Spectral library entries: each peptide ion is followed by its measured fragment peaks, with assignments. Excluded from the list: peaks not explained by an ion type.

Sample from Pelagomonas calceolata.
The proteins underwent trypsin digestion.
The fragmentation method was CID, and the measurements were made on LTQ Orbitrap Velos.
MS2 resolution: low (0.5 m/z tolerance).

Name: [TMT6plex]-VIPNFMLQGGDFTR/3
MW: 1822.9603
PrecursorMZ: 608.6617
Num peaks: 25
381.9 10 y7-H2O++
390.6 12 y7++
400.8 49 b5++
423.3 15 y3
442.4 12 b2
447.3 16 y8++
466.4 89 b6++
513.1 9 y9++
523.0 76 b7++
538.2 8 y4
615.5 8 b9++
652.3 100 y6
762.4 4 y7-H2O
763.4 7 y7-NH3
780.4 48 y7
781.4 16 y7 13C
800.5 54 b5
801.5 16 b5 13C
825.9 9 b13++
893.5 21 y8
894.5 7 y8 13C
931.6 39 b6
932.6 13 b6 13C
1044.6 9 b7
1045.6 4 b7 13C
Posterior probability: 0.99

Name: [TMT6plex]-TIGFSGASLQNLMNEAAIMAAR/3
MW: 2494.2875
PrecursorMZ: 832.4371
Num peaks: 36
317.3 13 y3
444.4 11 b2
448.3 53 y4
449.2 8 y4 13C
561.5 25 y5
562.5 8 y5 13C
632.4 21 y6
633.6 4 y6 13C
648.4 11 b4
653.6 15 b11++
703.4 17 y7
704.4 8 y7 13C
710.2 100 b12++
716.9 4 y13++
792.5 6 b6
863.7 14 b7
864.5 5 b7 13C
897.2 42 b15++
923.5 8 b16-H2O++
929.6 4 y9-NH3
932.6 26 b16++ or b8-H2O
946.6 21 y9
947.6 10 y9 13C
950.8 12 b8
968.2 64 b17++
1024.6 37 b18++
1063.8 7 b9
1077.6 24 y10
1078.6 15 y10 13C
1090.5 30 b19++
1190.7 4 y11
1191.8 9 b10
1304.9 6 y12
1305.7 7 b11
1306.9 4 b11 13C
1550.1 6 b13
Posterior probability: 0.99

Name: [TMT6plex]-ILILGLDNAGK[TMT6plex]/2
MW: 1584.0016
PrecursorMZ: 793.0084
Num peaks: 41
315.2 16 a1
343.2 47 b1
376.3 7 y1
428.5 4 a2
433.3 18 y2
434.3 7 y2 13C
456.3 85 b2
457.3 14 b2 13C
504.3 13 y3
505.3 4 y3 13C
541.4 10 a3
569.4 95 b3
570.4 28 b3 13C
601.4 7 y4-NH3
618.4 81 y4
619.4 25 y4 13C
654.6 4 a4
682.5 59 b4
683.5 19 b4 13C
733.4 35 y5
734.4 11 y5 13C
739.5 33 b5
740.6 11 b5 13C
846.5 12 y6
847.5 7 y6 13C
852.7 17 b6
853.6 8 b6 13C
903.6 100 y7
904.5 36 y7 13C
967.7 48 b7
968.6 21 b7 13C
1016.6 71 y8
1017.6 37 y8 13C
1081.7 6 b8
1129.7 30 y9
1130.7 11 y9 13C
1152.8 8 b9
1153.8 4 b9 13C
1209.8 4 b10
1242.8 29 y10
1243.8 17 y10 13C
Posterior probability: 0.90
Could also be: [TMT6plex]-LLIIGLDNAGK[TMT6plex] - 0.05

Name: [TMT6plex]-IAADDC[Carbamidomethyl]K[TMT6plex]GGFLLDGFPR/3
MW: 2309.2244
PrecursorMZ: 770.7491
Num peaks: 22
315.3 2 a1
343.2 5 b1
414.3 5 b2
476.3 53 y4
477.2 13 y4 13C
485.3 3 b3
591.4 2 y5
600.4 15 b4
601.4 3 b4 13C
617.0 5 b7++
674.0 5 b9++
715.5 22 b5
716.5 8 b5 13C
798.8 40 y12++
804.3 10 b11++
913.6 2 y14++
918.5 100 b13++
947.5 6 y8-NH3
949.2 4 y15++
1020.0 4 b15++
1078.5 15 y10
1079.5 7 y10 13C
Posterior probability: 0.99